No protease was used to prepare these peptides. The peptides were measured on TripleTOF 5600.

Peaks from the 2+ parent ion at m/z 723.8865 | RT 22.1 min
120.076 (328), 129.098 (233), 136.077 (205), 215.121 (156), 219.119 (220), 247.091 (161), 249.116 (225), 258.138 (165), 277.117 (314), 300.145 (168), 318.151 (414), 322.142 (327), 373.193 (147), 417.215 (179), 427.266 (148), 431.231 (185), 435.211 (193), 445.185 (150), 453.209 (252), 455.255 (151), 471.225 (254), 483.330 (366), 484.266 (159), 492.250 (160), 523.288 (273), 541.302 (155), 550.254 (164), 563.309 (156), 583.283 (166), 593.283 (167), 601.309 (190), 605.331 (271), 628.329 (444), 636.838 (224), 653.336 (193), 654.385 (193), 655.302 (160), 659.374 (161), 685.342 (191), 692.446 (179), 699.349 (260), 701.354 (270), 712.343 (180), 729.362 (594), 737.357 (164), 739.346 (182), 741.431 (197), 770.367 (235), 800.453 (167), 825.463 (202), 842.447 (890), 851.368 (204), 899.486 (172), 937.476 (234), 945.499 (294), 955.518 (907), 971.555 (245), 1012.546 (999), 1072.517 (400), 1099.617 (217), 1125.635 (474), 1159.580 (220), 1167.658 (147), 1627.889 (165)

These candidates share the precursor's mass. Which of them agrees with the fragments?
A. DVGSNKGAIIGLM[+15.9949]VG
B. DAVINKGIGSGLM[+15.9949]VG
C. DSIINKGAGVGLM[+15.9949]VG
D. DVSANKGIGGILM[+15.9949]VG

Answer: A
Looking at matched b and y ions, we get 12 for A, 8 for B, 8 for C and 9 for D.

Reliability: very strong
Fragment assignments: b11 = 1012.546, b10 = 955.518, b9 = 842.447, b8 = 729.362, b12 = 1125.635, b13-NH3²⁺ = 628.329, internal-GLM[+15.9949] = 318.151, y3 = 322.142, y6 = 605.331, a8 = 701.354, b10-H2O = 937.476, b13²⁺ = 636.838, y4 = 435.211, b6 = 601.309, internal-IGLM[+15.9949] = 431.231, b8-NH3 = 712.343, y4-H2O = 417.215, b6-H2O = 583.283, y5 = 492.250, b12²⁺ = 563.309